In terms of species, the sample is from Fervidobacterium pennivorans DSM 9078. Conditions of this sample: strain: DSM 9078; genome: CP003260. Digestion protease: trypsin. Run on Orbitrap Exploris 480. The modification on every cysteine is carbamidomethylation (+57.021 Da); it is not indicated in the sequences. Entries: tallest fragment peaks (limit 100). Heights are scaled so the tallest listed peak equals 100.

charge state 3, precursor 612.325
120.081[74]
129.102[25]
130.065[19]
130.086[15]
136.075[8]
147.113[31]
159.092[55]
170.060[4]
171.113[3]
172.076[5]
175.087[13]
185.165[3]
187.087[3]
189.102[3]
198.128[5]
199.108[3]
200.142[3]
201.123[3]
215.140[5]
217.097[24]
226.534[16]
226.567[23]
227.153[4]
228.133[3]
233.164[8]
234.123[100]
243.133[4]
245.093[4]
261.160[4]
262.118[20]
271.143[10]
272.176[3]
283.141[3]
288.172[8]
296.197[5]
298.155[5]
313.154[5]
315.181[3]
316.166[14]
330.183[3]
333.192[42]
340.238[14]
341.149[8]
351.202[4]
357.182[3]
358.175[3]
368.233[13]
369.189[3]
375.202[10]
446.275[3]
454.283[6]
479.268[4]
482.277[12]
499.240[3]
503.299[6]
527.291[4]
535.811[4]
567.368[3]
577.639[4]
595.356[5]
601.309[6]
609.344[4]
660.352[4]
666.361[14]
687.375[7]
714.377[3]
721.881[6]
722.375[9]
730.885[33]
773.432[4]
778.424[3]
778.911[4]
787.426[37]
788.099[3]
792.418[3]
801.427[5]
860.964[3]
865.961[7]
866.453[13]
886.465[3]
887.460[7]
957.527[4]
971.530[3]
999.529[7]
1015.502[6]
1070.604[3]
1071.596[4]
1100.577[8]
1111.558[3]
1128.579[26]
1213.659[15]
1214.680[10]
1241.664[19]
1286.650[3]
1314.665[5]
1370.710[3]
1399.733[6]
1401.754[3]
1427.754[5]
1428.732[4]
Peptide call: NFLENFLRNPSGIWK (prob. 99%)
PTMs: none | Formula: C86H127N23O22 | Intensity explained: 57% | Bond coverage: 13 of 14 | From protein: Arginine--tRNA ligase (argS, H9UA12) | Protein positions: 90-104 | Taxon: Fervidobacterium pennivorans | Stretches of unproven order: P10-S11
Fragment matches:
- y(1) +K, 147.113
- y(2) +W, 333.192
- y(3) +I, 446.275
- y(4) +G, 503.299
- y(6) +PS, 687.375
- y(7) +N, 801.427
- y(8) +R, 957.527
- y(8)++, 479.268
- y(9) +L, 1070.604
- y(9)++, 535.811
- y(10)++ +F, 609.344
- y(11)++ +N, 666.361
- y(12)++ +E, 730.885
- y(13)++ +L, 787.426
- y(14)++ +F, 860.964
- b(2) +NF, 262.118
- b(3) +L, 375.202
- y(1)-H2O, 129.102
- y(1)-NH3, 130.086
- y(2)-H2O, 315.181
- y(2)-NH3, 316.166
- y(9)-NH3++, 527.291
- y(12)-H2O++, 721.881
- y(12)-NH3++, 722.375
- y(13)-H2O++, 778.424
- y(13)-NH3++, 778.911
- b(2)-NH3, 245.093
- b(3)-NH3, 358.175
- b(11)-H2O, 1314.665
- a(2), 234.123
- int GI, 171.113
- int LE-CO, 215.140
- int FL-CO, 233.164
- int LE, 243.133
- int FL, 261.160
- F immonium, 120.081
- W immonium, 159.092